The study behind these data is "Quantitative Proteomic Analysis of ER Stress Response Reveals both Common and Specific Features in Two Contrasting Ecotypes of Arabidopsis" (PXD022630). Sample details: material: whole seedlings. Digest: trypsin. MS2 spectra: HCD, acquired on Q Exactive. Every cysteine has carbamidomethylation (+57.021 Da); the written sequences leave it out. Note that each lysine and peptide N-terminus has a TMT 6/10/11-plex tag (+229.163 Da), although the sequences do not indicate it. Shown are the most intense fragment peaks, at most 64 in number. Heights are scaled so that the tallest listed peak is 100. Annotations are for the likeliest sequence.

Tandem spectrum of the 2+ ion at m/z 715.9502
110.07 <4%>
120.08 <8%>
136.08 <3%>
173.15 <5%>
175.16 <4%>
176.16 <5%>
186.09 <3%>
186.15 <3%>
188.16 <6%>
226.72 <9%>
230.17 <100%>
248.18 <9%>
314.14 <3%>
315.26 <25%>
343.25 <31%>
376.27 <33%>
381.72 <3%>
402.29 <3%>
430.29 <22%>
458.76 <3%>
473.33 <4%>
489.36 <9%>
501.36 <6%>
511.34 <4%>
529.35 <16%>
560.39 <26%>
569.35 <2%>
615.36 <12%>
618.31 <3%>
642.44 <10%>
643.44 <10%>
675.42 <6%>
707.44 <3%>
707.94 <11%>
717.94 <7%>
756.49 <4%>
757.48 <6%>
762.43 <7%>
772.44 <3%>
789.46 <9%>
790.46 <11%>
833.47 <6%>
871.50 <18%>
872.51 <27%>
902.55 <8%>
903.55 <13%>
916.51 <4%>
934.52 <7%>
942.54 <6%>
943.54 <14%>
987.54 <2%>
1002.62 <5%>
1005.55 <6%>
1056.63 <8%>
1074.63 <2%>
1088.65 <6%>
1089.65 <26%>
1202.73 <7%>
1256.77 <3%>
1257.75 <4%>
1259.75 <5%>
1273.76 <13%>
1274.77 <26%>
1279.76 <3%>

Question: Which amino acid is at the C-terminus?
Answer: Lysine, i.e. K.

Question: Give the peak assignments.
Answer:
  230.17 intact tag
  315.26 a1
  343.25 b1
  376.27 y1
  402.29 a2
  430.29 b2
  489.36 y2
  501.36 a3
  511.34 b3-H2O
  529.35 b3
  560.39 y3
  642.44 b4
  675.42 y4
  707.44 prec-NH3++
  756.49 b5
  772.44 y5-NH3
  789.46 y5
  871.50 b6
  902.55 y6
  942.54 b7
  1088.65 y8

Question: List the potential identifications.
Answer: ISVLNDALK
Posterior probability: 99%